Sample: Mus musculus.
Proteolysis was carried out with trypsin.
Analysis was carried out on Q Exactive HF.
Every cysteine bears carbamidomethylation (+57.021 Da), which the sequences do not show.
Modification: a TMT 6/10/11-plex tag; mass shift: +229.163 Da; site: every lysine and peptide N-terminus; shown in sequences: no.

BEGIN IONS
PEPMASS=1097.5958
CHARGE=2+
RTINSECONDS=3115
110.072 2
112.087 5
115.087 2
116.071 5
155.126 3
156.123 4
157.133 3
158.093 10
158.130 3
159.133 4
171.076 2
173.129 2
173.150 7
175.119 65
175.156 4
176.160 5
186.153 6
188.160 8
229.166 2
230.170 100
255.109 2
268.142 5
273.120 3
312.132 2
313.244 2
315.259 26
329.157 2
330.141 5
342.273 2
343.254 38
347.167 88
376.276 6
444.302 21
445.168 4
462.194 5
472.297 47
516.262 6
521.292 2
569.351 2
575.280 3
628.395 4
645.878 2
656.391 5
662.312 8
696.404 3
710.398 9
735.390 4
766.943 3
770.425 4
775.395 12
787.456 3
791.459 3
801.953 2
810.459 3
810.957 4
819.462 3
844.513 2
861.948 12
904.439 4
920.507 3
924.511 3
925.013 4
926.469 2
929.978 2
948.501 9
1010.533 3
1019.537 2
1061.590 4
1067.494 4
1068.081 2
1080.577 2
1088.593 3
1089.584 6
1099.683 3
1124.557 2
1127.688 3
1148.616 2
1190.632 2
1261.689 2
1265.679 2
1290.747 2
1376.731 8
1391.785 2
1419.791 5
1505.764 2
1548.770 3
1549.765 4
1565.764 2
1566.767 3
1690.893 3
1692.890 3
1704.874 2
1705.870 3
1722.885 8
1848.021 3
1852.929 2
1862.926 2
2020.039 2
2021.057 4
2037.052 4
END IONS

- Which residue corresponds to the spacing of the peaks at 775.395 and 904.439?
  The step is 129.044; glutamate (E) has residue mass 129.043 and matches it.

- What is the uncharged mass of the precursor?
  Mass (neutral) 2193.177 Da, computed as (m/z − 1.00728) × 2.

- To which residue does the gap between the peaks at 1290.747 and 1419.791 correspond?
  The interval measures 129.044 and matches glutamate (E), residue mass 129.043.

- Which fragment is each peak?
  230.170 tag ion; 347.167 y3; 175.119 y1; 472.297 b2; 343.254 b1; 315.259 a1; 444.302 a2; 775.395 y7; 861.948 y13²⁺; 158.093 y1-NH3; 710.398 b8²⁺; 948.501 int(PSNKYE); 1722.885 y13; 662.312 y6; 656.391 int(PSNK); 1419.791 b8; 112.087 Imm-R-NH3; 462.194 y4; 330.141 y3-NH3; 770.425 b5; 1067.494 y9; 445.168 y4-NH3; 904.439 y8; 810.957 b10²⁺ iso1; 925.013 b12²⁺ iso1; 1010.533 b14²⁺; 1127.688 b6; 1848.021 b12; 1088.593 prec-H2O²⁺; 766.943 b9²⁺; 575.280 y5; 819.462 int(PSNKY); 1705.870 y13-NH3; 810.459 b10²⁺; 273.120 y2-NH3; 924.511 b12²⁺; 1099.683 a6; 569.351 b3; 926.469 y14²⁺; 645.878 b7²⁺; 1290.747 b7; 1704.874 y13-H2O; 329.157 y3-H2O

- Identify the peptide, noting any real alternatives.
  LEPSNKYEISIDGDR - 99%

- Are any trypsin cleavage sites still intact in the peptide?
  1 missed, following K6.

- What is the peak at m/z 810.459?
  You are looking at b10²⁺ at m/z 810.459, which corresponds to the first 10 residues (LEPSNKYEIS), charge 2+.

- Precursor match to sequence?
  By calculation the m/z is 1097.5914, which means an error of +4.0 ppm.

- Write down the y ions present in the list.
  y1, y3, y4, y5, y6, y7, y8, y9, y13 and y14.